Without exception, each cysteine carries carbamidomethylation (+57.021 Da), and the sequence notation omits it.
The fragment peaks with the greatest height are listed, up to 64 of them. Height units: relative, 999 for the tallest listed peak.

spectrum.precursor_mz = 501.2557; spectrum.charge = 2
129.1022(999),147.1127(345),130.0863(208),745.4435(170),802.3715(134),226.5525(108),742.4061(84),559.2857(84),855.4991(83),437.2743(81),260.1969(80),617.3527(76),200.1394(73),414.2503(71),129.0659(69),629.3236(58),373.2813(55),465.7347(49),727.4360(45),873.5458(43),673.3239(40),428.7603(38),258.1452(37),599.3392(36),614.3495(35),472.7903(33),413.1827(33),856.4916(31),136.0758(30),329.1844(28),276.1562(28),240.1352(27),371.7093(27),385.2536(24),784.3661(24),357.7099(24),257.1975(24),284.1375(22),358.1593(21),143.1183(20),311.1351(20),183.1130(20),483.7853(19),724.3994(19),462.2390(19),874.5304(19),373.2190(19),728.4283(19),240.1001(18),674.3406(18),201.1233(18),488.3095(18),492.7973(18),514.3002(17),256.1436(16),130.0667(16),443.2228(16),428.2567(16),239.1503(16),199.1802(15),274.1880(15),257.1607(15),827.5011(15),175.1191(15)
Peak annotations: 147.1127: y1 +K, 276.1562: y2 +E, 462.2390: y3 +W, 559.2857: y4 +P, 673.3239: y5 +N, 802.3715: y6 +E, 465.7347: y7 2+ +K, 200.1394: b2 +AK, 329.1844: b3 +E, 443.2228: b4 +N, 129.1022: y1-H2O, 130.0863: y1-NH3, 258.1452: y2-H2O, 784.3661: y6-H2O, 183.1130: b2-NH3, 413.1827: PWE internal
ID: AKENPWEK, 99%
Modified residues: none | Elemental formula: C45H68N12O14 | Calculated mass: 1000.4978 Da | Mass error: -0.9 ppm | Matched intensity: 55% | Backbone bonds with an ion: 7 of 7 | Source protein: (E)-4-hydroxy-3-methyl-but-2-enyl pyrophosphate reductase (Ferpe_1885, H9UEJ1) | Location: 744-751 | Species: Fervidobacterium pennivorans | Measured neutral mass: 1000.497 Da

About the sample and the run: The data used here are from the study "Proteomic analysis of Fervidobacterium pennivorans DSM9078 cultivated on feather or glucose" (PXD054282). The sample is from Fervidobacterium pennivorans DSM 9078. The study asks which enzymes the thermophilic anaerobe Fervidobacterium pennivorans DSM 9078 uses to degrade chicken feather keratin. Cells were grown with feather or glucose as the sole carbon source, and both the cellular proteome and the exoproteome were analysed by label-free shotgun proteomics. Proteins were extracted by bead-beating, briefly run into SDS-PAGE as a single band, alkylated and digested with trypsin. Peptides were analysed on an Orbitrap Exploris 480 in data-dependent mode and quantified by spectral counting. Sample conditions: strain: DSM 9078; genome: CP003260. The proteins were cleaved with trypsin. Acquisition instrument: Orbitrap Exploris 480.